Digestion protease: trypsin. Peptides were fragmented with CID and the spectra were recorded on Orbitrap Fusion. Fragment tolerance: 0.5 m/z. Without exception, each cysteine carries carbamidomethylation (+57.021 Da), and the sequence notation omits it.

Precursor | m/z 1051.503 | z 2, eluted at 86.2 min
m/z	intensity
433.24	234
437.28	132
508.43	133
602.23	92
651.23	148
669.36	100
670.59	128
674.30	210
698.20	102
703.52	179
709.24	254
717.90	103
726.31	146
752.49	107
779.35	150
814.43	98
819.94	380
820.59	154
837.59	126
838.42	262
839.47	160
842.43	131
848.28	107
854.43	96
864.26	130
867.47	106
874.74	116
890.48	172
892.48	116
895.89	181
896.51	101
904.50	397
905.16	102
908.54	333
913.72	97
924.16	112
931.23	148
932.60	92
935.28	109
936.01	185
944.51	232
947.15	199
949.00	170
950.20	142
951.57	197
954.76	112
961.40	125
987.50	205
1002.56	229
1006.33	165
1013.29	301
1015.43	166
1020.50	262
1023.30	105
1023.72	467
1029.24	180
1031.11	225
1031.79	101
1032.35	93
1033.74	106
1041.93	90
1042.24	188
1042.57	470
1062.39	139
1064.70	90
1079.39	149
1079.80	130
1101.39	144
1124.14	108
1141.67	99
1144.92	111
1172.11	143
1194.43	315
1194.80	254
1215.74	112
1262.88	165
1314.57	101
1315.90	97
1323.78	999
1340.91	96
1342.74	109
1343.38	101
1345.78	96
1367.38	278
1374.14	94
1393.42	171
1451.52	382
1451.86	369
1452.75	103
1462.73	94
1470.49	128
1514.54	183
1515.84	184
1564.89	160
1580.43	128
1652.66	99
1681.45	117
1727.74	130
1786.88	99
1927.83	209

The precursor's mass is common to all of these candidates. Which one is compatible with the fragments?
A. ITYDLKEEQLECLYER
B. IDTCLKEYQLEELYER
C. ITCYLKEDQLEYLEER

C.

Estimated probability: 99%
Peak assignments:
m/z 433.24: y3
m/z 709.24: y5
m/z 838.42: y6
m/z 951.57: y7
m/z 1194.43: y9
m/z 1323.78: y10
m/z 1451.52: y11
m/z 1564.89: y12
m/z 1727.74: y13
m/z 944.51: y14++
m/z 651.23: b5
m/z 779.35: b6
m/z 908.54: b7
m/z 1023.72: b8
m/z 1927.83: b15
m/z 890.48: b7-H2O
m/z 1042.57: prec-H2O++
m/z 839.47: y6 13C